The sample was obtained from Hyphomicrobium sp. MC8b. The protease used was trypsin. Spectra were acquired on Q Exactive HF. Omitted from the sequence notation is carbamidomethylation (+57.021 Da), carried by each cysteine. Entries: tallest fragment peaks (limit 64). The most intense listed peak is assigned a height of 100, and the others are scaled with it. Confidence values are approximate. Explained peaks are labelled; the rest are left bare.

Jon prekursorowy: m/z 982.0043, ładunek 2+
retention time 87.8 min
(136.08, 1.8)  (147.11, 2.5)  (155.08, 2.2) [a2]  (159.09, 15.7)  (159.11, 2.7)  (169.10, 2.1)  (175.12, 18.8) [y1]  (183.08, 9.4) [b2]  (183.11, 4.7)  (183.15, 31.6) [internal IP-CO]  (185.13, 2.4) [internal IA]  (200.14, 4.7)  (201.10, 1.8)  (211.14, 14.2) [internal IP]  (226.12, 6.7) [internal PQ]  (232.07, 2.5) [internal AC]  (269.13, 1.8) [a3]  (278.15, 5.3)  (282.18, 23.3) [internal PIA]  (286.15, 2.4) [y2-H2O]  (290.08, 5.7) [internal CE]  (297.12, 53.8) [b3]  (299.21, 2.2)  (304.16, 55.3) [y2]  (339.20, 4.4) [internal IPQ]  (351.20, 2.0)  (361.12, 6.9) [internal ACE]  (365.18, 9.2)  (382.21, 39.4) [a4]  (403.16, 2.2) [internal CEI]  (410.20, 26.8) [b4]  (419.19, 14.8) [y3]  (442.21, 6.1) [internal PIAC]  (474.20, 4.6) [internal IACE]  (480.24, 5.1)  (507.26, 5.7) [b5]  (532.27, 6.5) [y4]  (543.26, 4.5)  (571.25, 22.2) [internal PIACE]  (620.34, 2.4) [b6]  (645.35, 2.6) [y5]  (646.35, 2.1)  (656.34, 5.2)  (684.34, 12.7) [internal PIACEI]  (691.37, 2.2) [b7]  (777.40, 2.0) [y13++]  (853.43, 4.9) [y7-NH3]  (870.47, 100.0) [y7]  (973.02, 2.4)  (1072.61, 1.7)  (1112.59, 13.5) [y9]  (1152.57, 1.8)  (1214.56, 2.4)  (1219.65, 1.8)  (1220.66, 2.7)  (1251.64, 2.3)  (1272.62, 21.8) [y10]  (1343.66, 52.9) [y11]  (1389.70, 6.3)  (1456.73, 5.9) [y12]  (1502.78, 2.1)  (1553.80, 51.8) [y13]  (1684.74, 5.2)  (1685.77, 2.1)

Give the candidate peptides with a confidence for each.
[-17.0265]-QANIPIACEIPQLIDER
Assignment confidence: 0.99

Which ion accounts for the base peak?
Peak at m/z 870.47, assigned y7: the last 7 residues (PQLIDER), charge 1+.

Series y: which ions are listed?
y1, y2, y3, y4, y5, y7, y9, y10, y11, y12 and y13.